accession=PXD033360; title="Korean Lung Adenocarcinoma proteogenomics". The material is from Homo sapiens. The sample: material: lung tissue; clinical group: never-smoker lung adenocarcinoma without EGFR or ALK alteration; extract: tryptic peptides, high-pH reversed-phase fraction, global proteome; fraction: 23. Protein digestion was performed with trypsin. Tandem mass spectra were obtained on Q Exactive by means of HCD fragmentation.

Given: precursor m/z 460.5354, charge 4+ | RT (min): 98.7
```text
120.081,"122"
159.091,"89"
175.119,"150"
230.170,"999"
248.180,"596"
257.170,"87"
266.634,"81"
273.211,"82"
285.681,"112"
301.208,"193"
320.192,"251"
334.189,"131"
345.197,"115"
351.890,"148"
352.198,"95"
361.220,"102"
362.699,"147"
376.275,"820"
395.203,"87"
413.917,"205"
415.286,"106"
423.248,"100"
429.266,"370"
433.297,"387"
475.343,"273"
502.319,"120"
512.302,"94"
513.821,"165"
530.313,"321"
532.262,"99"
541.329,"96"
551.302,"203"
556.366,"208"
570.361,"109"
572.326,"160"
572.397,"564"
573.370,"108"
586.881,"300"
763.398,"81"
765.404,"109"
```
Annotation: W immonium = 159.091, intact tag = 230.170, a1 = 273.211, b1 = 301.208, b4++ = 334.189, b6+++ = 361.220, b5++ = 362.699, y1 = 376.275, int(GK[+229.1629]) = 415.286, b7+++ = 423.248, b2 = 429.266, y2 = 475.343, a3 = 502.319, b3-H2O = 512.302, b3 = 530.313, b6++ = 541.329, y3 = 572.397, y6++ = 586.881
Match: [+229.1629]-AQTHGK[+229.1629]WPVK[+229.1629] (high, 99%)
Formula: C77[13C]12H142N19[15N]3O19 | Calculated mass: 1838.1135 Da | Intensity explained: 57% | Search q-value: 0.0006 | From protein: Tyrosine-protein kinase SYK (SYK, P43405) | Residues: 528-537 | Observed mass: 1838.112 Da | Order taken from the database: none